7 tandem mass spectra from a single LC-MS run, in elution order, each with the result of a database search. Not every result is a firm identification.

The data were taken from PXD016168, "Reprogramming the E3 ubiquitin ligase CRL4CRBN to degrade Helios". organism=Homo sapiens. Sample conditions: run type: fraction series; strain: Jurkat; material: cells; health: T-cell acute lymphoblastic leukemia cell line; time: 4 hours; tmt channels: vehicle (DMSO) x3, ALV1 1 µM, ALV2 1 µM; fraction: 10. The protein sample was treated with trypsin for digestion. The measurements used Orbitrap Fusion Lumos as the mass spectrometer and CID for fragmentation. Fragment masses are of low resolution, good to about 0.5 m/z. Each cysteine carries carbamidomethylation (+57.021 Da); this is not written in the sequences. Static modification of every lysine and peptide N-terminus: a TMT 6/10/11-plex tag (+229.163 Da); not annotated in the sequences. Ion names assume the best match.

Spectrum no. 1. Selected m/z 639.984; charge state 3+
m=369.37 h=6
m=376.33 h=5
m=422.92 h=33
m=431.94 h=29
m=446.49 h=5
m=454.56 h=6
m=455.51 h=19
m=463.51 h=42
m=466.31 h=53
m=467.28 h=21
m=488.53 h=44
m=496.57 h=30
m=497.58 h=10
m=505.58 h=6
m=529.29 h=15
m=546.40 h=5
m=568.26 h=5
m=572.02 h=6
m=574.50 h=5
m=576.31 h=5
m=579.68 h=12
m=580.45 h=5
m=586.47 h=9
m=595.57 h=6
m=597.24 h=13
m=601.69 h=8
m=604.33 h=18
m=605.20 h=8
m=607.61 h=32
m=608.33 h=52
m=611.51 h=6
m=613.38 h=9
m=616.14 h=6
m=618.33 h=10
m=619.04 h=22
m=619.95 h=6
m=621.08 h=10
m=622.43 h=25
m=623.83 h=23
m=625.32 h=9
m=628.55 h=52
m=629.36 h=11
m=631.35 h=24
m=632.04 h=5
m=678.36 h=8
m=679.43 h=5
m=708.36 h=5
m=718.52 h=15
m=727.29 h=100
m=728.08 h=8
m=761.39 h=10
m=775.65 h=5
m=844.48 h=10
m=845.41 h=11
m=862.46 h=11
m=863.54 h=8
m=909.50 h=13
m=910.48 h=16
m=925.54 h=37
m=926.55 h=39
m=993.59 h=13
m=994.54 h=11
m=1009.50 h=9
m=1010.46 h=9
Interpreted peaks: 369.37: y3, 466.31: y4, 597.24: y5, 909.50: y8, 455.51: y8 2+, 579.68: y10 2+, 546.40: b4, 761.39: b6, 862.46: b7, 1009.50: b8, 604.33: b10 2+, 727.29: b12 2+, 775.65: b13 2+, 844.48: b7-H2O, 845.41: b7-NH3, 467.28: y4 isotope
Best match: AGTSSQTM(+15.99)PTNMPPPR - likely; alternatively AGTSSQTMPTNM(+15.99)PPPR - long shot
These differ only in where the modification sits.

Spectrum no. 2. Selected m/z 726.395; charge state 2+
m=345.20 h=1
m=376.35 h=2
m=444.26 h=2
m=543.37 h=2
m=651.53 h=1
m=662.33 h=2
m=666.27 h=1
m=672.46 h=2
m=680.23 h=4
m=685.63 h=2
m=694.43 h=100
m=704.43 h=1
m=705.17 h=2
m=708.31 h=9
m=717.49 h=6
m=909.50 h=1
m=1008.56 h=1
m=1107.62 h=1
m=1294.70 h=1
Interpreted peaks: 376.35: y1, 345.20: b1, 444.26: b2, 543.37: b3, 672.46: b4, 717.49: prec-H2O 2+
Best match: DVVEQM(+15.99)EK - very likely
Theoretical neutral mass: 1450.7743 Da | Order not shown by the fragments: Q5-E7

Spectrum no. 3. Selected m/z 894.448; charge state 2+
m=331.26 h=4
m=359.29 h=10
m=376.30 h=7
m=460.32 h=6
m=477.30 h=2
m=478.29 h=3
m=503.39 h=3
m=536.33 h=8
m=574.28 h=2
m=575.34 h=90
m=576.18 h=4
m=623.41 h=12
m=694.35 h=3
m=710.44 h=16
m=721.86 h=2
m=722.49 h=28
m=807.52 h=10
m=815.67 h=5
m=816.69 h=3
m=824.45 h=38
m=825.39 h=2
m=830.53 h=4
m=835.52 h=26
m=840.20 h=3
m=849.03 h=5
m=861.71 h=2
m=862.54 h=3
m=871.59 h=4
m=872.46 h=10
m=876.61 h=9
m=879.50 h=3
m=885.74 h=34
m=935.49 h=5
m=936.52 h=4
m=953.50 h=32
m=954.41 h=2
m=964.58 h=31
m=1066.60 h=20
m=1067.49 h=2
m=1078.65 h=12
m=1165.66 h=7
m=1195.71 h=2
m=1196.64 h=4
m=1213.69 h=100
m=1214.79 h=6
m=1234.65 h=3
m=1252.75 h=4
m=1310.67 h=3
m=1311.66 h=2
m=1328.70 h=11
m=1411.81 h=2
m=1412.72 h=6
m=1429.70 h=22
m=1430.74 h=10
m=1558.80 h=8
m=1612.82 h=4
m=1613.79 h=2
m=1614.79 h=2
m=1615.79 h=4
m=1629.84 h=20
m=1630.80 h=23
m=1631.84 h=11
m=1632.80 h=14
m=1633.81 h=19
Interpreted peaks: 376.30: y1, 536.33: y2, 623.41: y3, 710.44: y4, 824.45: y5, 953.50: y6, 477.30: y6 2+, 1066.60: y7, 1213.69: y8, 1328.70: y9, 1429.70: y10, 359.29: b1, 460.32: b2, 575.34: b3, 722.49: b4, 835.52: b5, 964.58: b6, 1078.65: b7, 1165.66: b8, 1252.75: b9, 935.49: y6-H2O, 1195.71: y8-H2O, 1196.64: y8-NH3, 1310.67: y9-H2O, 1411.81: y10-H2O, 1234.65: b9-H2O, 331.26: a1, 694.35: a4, 807.52: a5 or y5-NH3, 885.74: prec-H2O 2+, 576.18: b3 isotope, 825.39: y5 isotope, 954.41: y6 isotope, 1067.49: y7 isotope, 1214.79: y8 isotope, 1430.74: y10 isotope
Best match: ETDFIENSSCK - near certain
Theoretical neutral mass: 1786.8813 Da | Order not shown by the fragments: none

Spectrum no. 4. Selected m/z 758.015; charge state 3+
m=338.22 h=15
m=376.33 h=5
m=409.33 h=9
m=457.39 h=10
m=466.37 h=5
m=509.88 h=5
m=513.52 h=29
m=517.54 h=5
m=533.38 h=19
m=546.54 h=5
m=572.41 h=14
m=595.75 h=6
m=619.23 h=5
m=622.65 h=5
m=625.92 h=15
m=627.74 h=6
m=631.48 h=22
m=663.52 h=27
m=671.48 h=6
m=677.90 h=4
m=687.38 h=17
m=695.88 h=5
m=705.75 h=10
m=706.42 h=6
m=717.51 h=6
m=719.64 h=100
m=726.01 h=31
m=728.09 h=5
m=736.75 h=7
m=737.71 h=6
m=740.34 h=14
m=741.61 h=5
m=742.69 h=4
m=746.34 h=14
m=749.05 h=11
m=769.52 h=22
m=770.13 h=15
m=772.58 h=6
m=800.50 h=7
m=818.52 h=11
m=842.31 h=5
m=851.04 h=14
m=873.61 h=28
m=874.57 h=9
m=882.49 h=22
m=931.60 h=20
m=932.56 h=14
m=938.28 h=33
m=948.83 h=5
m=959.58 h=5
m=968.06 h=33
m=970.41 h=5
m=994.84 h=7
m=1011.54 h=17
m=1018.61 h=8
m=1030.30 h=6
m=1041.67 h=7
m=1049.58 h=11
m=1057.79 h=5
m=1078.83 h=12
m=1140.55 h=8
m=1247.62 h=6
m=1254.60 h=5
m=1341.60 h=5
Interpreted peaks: 338.22: y2, 409.33: y3, 572.41: y4, 882.49: y6, 1011.54: y7, 1140.55: y8, 1254.60: y9, 1341.60: y10, 671.48: y10 2+, 728.09: y11 2+, 533.38: b3, 717.51: b5, 818.52: b6, 931.60: b7, 1018.61: b8, 509.88: b8 2+, 631.48: b10 2+, 695.88: b11 2+, 851.04: b13 2+, 968.06: b15 2+, 1049.58: b16 2+, 769.52: y12-H2O 2+, 800.50: b6-H2O, 376.33: a2, 719.64: y5 or y11-NH3 2+
Best match: SSEPSTLSNEEYM(+15.99)YAYR - near certain
Theoretical neutral mass: 2271.0204 Da | Order not shown by the fragments: S1-E3, P4-S5, Y12-M13

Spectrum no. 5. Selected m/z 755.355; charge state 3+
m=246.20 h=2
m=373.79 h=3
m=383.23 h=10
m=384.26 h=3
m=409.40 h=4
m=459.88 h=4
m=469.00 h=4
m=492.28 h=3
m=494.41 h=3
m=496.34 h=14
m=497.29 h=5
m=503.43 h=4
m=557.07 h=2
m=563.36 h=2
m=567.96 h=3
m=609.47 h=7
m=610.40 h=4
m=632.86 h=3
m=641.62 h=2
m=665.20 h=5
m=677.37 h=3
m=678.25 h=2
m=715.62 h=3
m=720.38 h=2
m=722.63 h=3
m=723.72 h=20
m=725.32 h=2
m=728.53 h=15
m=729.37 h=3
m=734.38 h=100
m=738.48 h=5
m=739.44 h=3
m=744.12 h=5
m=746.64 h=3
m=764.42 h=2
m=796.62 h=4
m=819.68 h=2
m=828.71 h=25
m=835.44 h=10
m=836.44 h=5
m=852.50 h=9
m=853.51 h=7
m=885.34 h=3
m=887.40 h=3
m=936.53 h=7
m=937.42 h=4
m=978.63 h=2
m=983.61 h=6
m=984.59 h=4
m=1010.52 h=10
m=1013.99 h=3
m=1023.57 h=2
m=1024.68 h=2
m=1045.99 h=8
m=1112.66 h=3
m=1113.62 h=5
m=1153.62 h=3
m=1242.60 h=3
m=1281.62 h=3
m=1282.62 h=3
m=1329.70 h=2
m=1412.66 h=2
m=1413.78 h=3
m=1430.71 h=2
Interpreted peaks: 246.20: y2, 383.23: y3, 496.34: y4, 609.47: y5, 738.48: y6, 852.50: y7, 983.61: y8, 1112.66: y9, 557.07: y9 2+, 715.62: y12 2+, 492.28: b2, 563.36: b3, 677.37: b4, 764.42: b5, 835.44: b6, 936.53: b7, 1023.57: b8, 1281.62: b10, 1412.66: b11, 828.71: b13 2+, 384.26: y3 isotope, 497.29: y4 isotope, 610.40: y5 isotope, 739.44: y6 isotope, 836.44: b6 isotope, 937.42: b7 isotope, 984.59: y8 isotope, 1282.62: b10 isotope
Best match: M(+15.99)DANSATSEEMNEIIHAR - near certain
Theoretical neutral mass: 2263.0412 Da | Order not shown by the fragments: M1-D2, A17-R18

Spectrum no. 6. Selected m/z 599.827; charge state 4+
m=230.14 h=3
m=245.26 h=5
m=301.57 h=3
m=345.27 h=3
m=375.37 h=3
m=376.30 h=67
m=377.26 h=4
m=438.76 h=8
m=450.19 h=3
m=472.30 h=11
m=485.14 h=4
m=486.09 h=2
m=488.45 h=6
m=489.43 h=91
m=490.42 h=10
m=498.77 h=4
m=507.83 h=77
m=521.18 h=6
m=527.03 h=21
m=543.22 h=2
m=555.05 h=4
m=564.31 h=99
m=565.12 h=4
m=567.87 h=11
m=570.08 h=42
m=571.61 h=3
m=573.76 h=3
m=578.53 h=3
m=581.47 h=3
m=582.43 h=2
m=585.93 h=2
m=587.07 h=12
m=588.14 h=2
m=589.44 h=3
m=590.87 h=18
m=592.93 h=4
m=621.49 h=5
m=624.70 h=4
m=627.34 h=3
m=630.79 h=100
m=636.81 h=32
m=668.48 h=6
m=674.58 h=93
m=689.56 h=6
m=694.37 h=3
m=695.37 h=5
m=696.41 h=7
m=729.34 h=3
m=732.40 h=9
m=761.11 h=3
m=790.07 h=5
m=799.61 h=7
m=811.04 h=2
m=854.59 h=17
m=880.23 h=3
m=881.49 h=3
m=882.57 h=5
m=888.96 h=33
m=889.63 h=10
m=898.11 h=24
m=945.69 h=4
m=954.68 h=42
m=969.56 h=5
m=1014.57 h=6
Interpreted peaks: 376.30: y1, 489.43: y2, 689.56: y4, 761.11: y9 2+, 507.83: y9 3+, 472.30: b2, 729.34: b4, 732.40: b8 2+, 790.07: b9 2+, 854.59: b10 2+, 898.11: b11 2+, 954.68: b12 2+, 888.96: b11-H2O 2+, 377.26: y1 isotope, 490.42: y2 isotope
Best match: ELQEM(+15.99)DKDDESLIK - near certain
Theoretical neutral mass: 2395.2761 Da | Order not shown by the fragments: E1-L2, Q3-E4, D6-D8

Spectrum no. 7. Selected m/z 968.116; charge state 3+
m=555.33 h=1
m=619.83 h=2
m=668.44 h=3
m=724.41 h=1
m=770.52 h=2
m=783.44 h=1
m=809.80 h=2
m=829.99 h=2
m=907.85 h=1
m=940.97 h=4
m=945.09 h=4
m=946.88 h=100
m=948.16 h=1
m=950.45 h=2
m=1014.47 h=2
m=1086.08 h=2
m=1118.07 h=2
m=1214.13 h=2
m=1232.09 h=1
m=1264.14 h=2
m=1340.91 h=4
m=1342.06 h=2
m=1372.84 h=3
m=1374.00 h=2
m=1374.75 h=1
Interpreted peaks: 668.44: y3, 945.09: y13 2+, 1014.47: b6, 1372.84: b9, 1118.07: b16 2+, 1374.00: b9 isotope
Best match: AQCYM(+15.99)DTEQYEEAVRDYEK - very likely
Theoretical neutral mass: 2901.3203 Da | Order not shown by the fragments: A1-D6, T7-Q9, Y10-D16, Y17-K19